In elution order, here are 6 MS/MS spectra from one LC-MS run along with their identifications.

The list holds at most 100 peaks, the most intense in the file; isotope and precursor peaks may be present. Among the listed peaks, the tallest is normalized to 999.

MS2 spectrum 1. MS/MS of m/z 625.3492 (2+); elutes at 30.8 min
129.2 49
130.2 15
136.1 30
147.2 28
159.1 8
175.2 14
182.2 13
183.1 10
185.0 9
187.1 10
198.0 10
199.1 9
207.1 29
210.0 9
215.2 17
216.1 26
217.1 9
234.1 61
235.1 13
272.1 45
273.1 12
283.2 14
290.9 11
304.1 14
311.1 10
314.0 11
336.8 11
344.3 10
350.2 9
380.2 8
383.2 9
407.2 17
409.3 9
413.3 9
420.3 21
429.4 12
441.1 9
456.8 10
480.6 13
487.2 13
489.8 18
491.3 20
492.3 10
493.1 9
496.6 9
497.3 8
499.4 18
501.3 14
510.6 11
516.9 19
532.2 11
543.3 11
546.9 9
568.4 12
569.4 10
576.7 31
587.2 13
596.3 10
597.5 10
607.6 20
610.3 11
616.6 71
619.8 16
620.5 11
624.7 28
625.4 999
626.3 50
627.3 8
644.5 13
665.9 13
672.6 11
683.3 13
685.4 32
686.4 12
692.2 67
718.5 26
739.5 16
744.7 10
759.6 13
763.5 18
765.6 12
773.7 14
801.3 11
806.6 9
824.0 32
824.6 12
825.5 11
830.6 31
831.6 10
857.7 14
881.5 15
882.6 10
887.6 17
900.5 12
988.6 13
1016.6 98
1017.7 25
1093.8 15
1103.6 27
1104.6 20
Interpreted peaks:
* 147.2 = y1 +K
* 234.1 = y2 +S
* 420.3 = y4 +GE
* 491.3 = y5 +A
* 824.6 = y8 +FVS
* 881.5 = y9 +G
* 830.6 = b8
* 887.6 = b9 +G
* 1016.6 = b10 +E
* 1103.6 = b11 +S
* 409.3 = b4-NH3
* 129.2 = a1
* 616.6 = parent-H2O++
* 831.6 = b8 isotope
* 882.6 = y9 isotope
* 1017.7 = b10 isotope
* 1104.6 = b11 isotope
Peptide call: RIVGFVSAGESK (near certain, 99%)
Calculated mass: 1248.6826 Da

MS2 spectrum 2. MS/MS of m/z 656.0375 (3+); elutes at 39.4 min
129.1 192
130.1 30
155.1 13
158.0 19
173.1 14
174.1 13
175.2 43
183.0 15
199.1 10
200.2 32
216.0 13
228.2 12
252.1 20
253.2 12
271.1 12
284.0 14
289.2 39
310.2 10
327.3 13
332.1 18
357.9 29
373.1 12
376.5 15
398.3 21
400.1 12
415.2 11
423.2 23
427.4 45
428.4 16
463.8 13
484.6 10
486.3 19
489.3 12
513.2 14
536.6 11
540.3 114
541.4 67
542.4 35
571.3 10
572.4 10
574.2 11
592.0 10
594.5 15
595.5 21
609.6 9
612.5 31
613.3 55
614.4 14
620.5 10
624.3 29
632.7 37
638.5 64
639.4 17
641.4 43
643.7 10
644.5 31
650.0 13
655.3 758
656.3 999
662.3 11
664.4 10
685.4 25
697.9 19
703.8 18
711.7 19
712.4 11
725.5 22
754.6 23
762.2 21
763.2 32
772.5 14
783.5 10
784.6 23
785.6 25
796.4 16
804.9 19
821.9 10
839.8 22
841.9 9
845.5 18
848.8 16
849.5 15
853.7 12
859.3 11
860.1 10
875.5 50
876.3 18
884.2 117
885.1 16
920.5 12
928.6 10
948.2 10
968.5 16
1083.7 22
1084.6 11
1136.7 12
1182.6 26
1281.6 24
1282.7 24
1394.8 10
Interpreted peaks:
* 398.3 = y3 +NHK
* 513.2 = y4 +D
* 612.5 = y5 +V
* 853.7 = y7 +IK
* 427.4 = y7++
* 968.5 = y8 +D
* 1083.7 = y9 +D
* 1182.6 = y10 +V
* 592.0 = y10++
* 1281.6 = y11 +V
* 641.4 = y11++
* 1394.8 = y12 +I
* 697.9 = y12++
* 754.6 = y13++ +L
* 804.9 = y14++ +T
* 848.8 = y15++ +S
* 884.2 = y16++ +A
* 948.2 = y17++ +K
* 200.2 = b2 +AK
* 271.1 = b3 +A
* 685.4 = b7
* 784.6 = b8 +V
* 841.9 = b16++
* 129.1 = y1-H2O
* 1084.6 = y9 isotope
* 1282.7 = y11 isotope
Peptide call: AKASTLIVVDDIKVDNHK (near certain, 99%)
Calculated mass: 1965.0895 Da

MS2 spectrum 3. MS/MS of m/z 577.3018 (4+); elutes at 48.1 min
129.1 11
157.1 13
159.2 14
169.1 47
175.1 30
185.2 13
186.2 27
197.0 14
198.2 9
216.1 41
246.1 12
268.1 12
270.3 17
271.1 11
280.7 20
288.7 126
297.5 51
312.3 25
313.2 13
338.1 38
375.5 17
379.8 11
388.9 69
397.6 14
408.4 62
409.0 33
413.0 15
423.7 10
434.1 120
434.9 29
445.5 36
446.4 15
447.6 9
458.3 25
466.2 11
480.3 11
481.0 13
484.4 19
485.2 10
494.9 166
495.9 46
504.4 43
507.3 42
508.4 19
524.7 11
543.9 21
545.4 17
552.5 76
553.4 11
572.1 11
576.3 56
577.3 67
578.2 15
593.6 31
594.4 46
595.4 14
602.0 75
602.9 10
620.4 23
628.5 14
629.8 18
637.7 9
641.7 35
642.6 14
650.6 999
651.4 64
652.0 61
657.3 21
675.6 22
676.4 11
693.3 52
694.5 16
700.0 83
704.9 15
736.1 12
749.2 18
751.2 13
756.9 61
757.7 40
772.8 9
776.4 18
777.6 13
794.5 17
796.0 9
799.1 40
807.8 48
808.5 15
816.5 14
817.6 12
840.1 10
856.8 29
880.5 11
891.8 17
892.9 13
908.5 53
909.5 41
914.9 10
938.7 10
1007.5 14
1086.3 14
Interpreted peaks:
* 175.1 = y1 +R
* 494.9 = y9++
* 602.0 = y11++ +VD
* 650.6 = y12++ +P
* 434.1 = y12+++
* 700.0 = y13++ +V
* 756.9 = y14++ +N
* 507.3 = b5
* 594.4 = b6 +S
* 693.3 = b7 +V
* 908.5 = b9 +TN
* 504.4 = b10++ +V
* 288.7 = b6-H2O++
* 508.4 = b5 isotope
* 595.4 = b6 isotope
Peptide call: HGVNVSVTNVPVDGDAAETLRR (near certain, 99%)
Calculated mass: 2305.1775 Da

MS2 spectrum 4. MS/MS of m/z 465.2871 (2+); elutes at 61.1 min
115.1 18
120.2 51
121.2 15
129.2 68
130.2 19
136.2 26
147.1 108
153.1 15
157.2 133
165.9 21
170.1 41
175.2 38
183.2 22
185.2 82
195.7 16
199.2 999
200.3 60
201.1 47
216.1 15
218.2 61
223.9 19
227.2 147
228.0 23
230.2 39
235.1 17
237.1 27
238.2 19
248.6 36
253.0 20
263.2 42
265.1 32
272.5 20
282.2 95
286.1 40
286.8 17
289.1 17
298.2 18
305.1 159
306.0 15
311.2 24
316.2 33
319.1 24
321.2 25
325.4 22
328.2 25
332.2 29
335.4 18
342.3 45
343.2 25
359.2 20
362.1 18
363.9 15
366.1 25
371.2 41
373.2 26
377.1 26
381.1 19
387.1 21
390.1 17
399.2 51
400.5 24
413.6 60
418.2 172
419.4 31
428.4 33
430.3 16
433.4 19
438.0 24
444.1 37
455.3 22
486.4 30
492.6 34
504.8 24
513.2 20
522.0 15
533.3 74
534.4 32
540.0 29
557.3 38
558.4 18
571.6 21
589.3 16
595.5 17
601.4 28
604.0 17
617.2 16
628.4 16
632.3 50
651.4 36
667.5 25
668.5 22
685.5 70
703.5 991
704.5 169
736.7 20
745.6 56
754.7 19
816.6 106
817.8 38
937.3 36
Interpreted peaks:
* 147.1 = y1 +K
* 305.1 = y3 +GT
* 418.2 = y4 +L
* 533.3 = y5 +D
* 703.5 = y7 +GL
* 816.6 = y8 +I
* 227.2 = b2 +LI
* 230.2 = y2-H2O
* 199.2 = a2
* 419.4 = y4 isotope
* 534.4 = y5 isotope
* 704.5 = y7 isotope
Peptide call: LIGLDLGTK (near certain, 99%)
Calculated mass: 928.5593 Da

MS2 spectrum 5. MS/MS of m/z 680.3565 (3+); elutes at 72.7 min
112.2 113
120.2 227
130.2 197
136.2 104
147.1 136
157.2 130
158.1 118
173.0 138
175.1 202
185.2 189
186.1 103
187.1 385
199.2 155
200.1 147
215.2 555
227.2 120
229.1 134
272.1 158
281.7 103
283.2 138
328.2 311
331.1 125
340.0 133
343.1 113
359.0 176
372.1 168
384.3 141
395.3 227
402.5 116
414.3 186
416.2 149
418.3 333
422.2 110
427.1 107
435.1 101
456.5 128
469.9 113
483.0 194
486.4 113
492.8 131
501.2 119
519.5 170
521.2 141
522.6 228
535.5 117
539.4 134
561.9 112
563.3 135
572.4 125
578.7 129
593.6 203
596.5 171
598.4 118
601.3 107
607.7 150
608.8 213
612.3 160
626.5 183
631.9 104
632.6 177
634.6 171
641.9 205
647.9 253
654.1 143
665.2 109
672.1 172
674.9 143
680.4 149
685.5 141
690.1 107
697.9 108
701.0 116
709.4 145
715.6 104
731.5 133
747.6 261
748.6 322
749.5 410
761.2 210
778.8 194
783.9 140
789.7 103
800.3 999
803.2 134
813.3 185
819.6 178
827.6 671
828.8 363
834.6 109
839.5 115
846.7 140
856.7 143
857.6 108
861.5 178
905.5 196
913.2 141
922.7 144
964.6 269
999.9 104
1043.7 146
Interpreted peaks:
* 175.1 = y1 +R
* 416.2 = y3 +LQ
* 827.6 = y7
* 964.6 = y8 +H
* 539.4 = y9++ +L
* 749.5 = y13++
* 800.3 = y14++ +T
* 856.7 = y15++ +I
* 913.2 = y16++ +L
* 215.2 = b2 +VD
* 328.2 = b3 +L
* 187.1 = a2
* 120.2 = Imm-F
* 828.8 = y7 isotope
Peptide call: VDLITTDGFLHPNAELQR (near certain, 99%)
Calculated mass: 2038.0484 Da

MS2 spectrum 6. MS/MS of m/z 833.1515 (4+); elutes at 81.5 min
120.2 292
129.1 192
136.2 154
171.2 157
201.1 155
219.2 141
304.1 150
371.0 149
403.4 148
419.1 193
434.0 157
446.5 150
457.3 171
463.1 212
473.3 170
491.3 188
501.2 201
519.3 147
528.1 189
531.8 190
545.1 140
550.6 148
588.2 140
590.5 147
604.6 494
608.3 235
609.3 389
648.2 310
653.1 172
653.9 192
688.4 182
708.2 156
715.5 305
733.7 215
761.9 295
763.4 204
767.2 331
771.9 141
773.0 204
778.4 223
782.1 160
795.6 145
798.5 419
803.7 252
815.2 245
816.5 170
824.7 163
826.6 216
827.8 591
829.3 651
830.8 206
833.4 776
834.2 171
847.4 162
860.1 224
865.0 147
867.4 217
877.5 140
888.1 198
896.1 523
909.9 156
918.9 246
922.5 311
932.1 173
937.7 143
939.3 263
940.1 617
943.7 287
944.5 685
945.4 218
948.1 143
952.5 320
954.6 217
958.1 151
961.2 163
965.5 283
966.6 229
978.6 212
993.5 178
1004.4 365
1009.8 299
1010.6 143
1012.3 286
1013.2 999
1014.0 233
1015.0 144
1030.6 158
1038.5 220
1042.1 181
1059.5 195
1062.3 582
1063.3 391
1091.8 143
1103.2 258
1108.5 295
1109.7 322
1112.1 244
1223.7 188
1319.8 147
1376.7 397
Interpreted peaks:
* 519.3 = y4
* 944.5 = y8
* 1059.5 = y9 +D
* 1376.7 = y12 +GPY
* 939.3 = y17++
* 1062.3 = y19++ +VF
* 952.5 = b9
* 1108.5 = b11 +GV
* 827.8 = b16++
* 129.1 = y1-H2O
* 120.2 = Imm-F
* 136.2 = Imm-Y
* 945.4 = y8 isotope
Peptide call: LANYTQM[Oxidation]GGGVVVFSLDGKGPYDDPNVGEWK (very likely, 90%)
Calculated mass: 3328.5710 Da

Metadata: The sample derives from Methylorubrum extorquens PA1. The sample: strain: PA1; material: bacterial cells. Protein cleavage by trypsin. Instrument: Orbitrap Fusion, HCD. The fragment scans are low resolution (about ±0.5 m/z).